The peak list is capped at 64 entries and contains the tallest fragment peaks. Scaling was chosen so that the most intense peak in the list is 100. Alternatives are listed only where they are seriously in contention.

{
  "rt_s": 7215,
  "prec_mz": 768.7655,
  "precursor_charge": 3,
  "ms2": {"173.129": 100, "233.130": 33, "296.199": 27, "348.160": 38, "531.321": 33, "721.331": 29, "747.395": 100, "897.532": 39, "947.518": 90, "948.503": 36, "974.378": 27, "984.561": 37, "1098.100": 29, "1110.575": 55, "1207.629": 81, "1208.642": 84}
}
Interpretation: TVTVNDKLILPYSLSEAITAR (90%)
Molecular formula: C103H174N26O33; Monoisotopic mass: 2303.2737 Da; Precursor error: +0.4 ppm; Explained intensity: 69%; Bonds covered: 6 of 20; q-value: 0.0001; Species: Mus musculus; Precursor neutral mass: 2303.275 Da
Marked peaks: 531.321 is y5, 747.395 is y7, 947.518 is y9, 1110.575 is y10, 1207.629 is y11, 984.561 is b9, 173.129 is a2, 1208.642 is y11 M+1

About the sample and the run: Source species: Mus musculus. For digestion, trypsin was used. Instrument: Orbitrap Exploris 480 (fragmentation by HCD).